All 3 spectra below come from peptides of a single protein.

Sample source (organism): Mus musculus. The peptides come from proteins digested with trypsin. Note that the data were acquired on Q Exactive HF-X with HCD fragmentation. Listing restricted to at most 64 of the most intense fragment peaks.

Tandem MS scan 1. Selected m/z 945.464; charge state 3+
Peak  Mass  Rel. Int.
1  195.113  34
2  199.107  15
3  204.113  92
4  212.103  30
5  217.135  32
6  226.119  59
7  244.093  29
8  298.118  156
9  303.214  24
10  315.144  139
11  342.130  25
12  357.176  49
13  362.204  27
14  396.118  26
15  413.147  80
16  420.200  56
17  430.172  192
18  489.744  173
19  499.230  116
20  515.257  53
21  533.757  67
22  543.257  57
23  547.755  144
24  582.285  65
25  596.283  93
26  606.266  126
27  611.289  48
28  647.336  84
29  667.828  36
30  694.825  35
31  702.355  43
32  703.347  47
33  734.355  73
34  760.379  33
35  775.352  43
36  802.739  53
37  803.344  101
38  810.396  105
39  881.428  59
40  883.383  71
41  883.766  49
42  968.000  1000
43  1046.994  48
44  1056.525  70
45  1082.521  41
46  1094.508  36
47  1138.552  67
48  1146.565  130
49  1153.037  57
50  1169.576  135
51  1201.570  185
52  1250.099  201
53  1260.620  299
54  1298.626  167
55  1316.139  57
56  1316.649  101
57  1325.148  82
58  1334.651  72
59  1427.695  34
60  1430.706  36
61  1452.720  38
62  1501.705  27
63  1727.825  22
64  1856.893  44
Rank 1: WQDIQNDPRYAILNEPFKGEMNR
Assignment confidence: confident
Fragment assignments: 420.200 = y(3), 606.266 = y(5), 734.355 = y(6), 881.428 = y(7), 489.744 = y(8)^2, 611.289 = y(10)^2, 1334.651 = y(11), 667.828 = y(11)^2, 968.000 = y(16)^2, 1082.521 = y(18)^2, 1146.565 = y(19)^2, 1260.620 = y(21)^2, 315.144 = b(2), 430.172 = b(3), 543.257 = b(4), 1727.825 = b(14), 1856.893 = b(15), 1316.649 = y(11)-H2O, 1430.706 = y(12)-NH3, 1316.139 = y(22)-NH3^2, 298.118 = b(2)-NH3, 413.147 = b(3)-NH3, 515.257 = a(4), 244.093 = internal QD, 357.176 = internal QDI

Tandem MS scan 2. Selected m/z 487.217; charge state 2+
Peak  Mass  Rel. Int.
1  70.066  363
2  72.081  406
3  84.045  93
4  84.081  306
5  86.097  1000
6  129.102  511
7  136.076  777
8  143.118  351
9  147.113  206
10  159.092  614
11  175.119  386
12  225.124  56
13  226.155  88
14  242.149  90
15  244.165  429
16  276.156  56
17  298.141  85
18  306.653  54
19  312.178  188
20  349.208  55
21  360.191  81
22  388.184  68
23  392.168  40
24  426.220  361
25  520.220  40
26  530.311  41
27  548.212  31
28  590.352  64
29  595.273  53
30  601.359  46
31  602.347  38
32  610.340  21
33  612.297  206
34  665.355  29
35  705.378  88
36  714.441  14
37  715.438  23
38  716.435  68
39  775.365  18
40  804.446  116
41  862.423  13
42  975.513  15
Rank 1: [-17.0265]-QSYWNHR
Assignment confidence: confident
Fragment assignments: 175.119 = y(1), 312.178 = y(2), 426.220 = y(3), 612.297 = y(4), 306.653 = y(4)^2, 775.365 = y(5), 388.184 = y(5)^2, 548.212 = b(4), 595.273 = y(4)-NH3, 298.141 = y(4)-NH3^2, 84.045 = a(1), 520.220 = a(4), 136.076 = Y immonium, 159.092 = W immonium

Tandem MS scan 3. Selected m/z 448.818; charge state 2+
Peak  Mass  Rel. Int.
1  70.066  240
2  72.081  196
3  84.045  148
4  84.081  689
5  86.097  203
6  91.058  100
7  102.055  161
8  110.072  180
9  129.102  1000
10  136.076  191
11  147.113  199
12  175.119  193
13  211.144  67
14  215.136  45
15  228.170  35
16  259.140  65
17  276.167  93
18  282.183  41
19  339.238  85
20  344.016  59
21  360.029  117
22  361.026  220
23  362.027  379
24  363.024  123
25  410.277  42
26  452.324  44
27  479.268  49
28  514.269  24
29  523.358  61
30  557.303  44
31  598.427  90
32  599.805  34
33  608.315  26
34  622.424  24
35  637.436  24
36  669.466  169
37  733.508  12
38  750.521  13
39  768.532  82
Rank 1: KVAPLKIK
Assignment confidence: confident
Fragment assignments: 147.113 = y(1), 598.427 = y(5), 669.466 = y(6), 768.532 = y(7), 228.170 = b(2), 637.436 = b(6), 750.521 = b(7), 129.102 = y(1)-H2O, 211.144 = b(2)-NH3, 282.183 = b(3)-NH3, 339.238 = internal PLK, 410.277 = internal APLK, 452.324 = internal PLKI, 70.066 = P immonium, 72.081 = V immonium, 84.081 = K-NH3 immonium, 86.097 = L/I immonium

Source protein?
Chromodomain-helicase-DNA-binding protein 4 (Chd4, Q6PDQ2).